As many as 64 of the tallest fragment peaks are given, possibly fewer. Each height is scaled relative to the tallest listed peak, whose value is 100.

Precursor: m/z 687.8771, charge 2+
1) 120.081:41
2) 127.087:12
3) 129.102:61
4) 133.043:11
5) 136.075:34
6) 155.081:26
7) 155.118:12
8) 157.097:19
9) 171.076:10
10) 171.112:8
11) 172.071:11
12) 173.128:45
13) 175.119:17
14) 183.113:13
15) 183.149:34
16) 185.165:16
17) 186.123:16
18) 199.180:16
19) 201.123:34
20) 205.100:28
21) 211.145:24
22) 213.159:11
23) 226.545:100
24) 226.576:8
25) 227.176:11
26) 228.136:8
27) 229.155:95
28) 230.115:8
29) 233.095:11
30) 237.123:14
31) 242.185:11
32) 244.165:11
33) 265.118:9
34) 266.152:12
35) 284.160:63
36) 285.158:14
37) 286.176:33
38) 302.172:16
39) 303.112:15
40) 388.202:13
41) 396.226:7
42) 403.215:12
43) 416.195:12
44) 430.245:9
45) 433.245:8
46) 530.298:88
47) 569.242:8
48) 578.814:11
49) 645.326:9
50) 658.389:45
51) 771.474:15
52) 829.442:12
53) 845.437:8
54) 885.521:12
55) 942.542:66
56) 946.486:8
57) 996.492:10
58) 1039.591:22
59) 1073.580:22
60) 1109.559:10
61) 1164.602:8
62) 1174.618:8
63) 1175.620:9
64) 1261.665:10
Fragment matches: y2 at 229.16 | y3 at 286.18 | y4 at 433.25 | y5 at 530.30 | y6 at 658.39 | y7 at 771.47 | y8 at 885.52 | y9 at 942.54 | y10 at 1073.58 | y11 at 1174.62 | y12 at 1261.67 | b2 at 201.12 | b3 at 302.17 | y2-H2O at 211.15 | y11-H2O++ at 578.81 | b2-H2O at 183.11 | b3-H2O at 284.16 | a2 at 173.13 | internal GP-CO at 127.09 | internal GP at 155.08 | internal GN at 172.07 | internal TM-CO at 205.10 | internal NL at 228.14 | internal TM at 233.10 | internal LK at 242.19 | internal GNL at 285.16 | internal MGN at 303.11 | internal MGNL at 416.20 | internal KPFG at 430.25 | F immonium at 120.08 | y11 M+1 at 1175.62
Peptide call: LSTMGNLKPFGPL 0.99
Modified residues: none; Chemical formula: C63H103N15O17S; Theoretical neutral mass: 1373.7377 Da; Explained intensity: 59%; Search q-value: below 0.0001; Measured neutral mass: 1373.740 Da; Order not shown by the fragments: P12-L13

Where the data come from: The sample was obtained from Fervidobacterium pennivorans DSM 9078. Experimental condition: strain: DSM 9078; genome: CP003260. Enzymatic digestion was performed using trypsin. The measurements were made on Orbitrap Exploris 480.